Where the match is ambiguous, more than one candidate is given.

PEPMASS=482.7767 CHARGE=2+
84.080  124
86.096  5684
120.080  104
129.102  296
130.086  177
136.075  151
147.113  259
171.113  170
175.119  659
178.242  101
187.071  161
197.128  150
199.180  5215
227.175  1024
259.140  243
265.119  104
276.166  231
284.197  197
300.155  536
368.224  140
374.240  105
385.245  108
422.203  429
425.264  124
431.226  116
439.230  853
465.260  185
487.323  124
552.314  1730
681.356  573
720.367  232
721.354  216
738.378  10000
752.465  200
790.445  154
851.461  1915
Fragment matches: 175.119 = y1 +R, 276.166 = y2 +T, 439.230 = y3 +Y, 552.314 = y4 +I, 681.356 = y5 +E, 738.378 = y6 +G, 851.461 = y7 +L, 227.175 = b2 +LL, 284.197 = b3 +G, 259.140 = y2-NH3, 422.203 = y3-NH3, 720.367 = y6-H2O, 721.354 = y6-NH3, 199.180 = a2, 171.113 = LG internal, 187.071 = GE internal, 265.119 = YT internal, 300.155 = LGE internal, 86.096 = imm(L/I), 136.075 = imm(Y)
Candidate peptides:
1. LLGEIYTR | secure
Chemical formula: C44H73N11O13 | Precursor error: -0.1 ppm | Share of listed intensity explained: 92% | Bonds covered: 7 of 7 | Neutral mass: 963.539 Da

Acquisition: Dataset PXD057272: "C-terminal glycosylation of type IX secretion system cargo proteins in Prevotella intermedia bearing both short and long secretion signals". The analysed material came from Prevotella intermedia ATCC 25611 = DSM 20706. Conditions of this sample: strain: ATCC 25611; medium: brain-heart infusion and tryptic soy broth with hemin, vitamin K and cysteine; time: 24 h growth. The protease used was trypsin. Instrument used: Orbitrap Fusion Lumos.